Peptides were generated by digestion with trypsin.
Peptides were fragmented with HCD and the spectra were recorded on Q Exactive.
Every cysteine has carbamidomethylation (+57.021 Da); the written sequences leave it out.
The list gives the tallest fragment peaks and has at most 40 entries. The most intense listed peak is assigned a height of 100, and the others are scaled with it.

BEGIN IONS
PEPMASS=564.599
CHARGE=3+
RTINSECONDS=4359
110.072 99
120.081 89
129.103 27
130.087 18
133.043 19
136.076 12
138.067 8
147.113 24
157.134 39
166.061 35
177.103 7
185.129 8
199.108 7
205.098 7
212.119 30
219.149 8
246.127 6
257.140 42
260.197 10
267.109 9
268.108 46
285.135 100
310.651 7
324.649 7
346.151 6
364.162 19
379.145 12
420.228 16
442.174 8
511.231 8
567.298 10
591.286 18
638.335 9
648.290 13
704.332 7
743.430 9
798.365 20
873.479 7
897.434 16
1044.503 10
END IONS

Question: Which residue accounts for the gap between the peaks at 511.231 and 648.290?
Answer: The residue matching the gap of 137.059 is histidine (H), residue mass 137.059.

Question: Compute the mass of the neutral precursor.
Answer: It is 1690.775 Da, since (m/z − 1.00728) × 3 gives that value.

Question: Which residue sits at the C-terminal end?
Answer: K, lysine.

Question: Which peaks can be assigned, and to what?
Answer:
- 285.135: b(2)
- 110.072: imm. H
- 120.081: imm. F
- 257.140: a(2)
- 129.103: y(1)-H2O
- 147.113: y(1)
- 798.365: y(6)
- 133.043: imm. C(cam)
- 364.162: HPE internal
- 591.286: y(9)²⁺
- 130.087: y(1)-NH3
- 897.434: y(7)
- 420.228: y(3)
- 648.290: b(5)
- 379.145: CAF internal
- 1044.503: y(8)
- 567.298: y(4)
- 260.197: y(2)
- 638.335: y(5)
- 267.109: EH internal
- 511.231: b(4)
- 324.649: b(5)²⁺
- 704.332: y(11)²⁺
- 346.151: HPE-H2O internal

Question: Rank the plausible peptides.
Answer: FHPEHFVCAFCLK [99%]

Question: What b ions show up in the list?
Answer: b2, b4 and b5.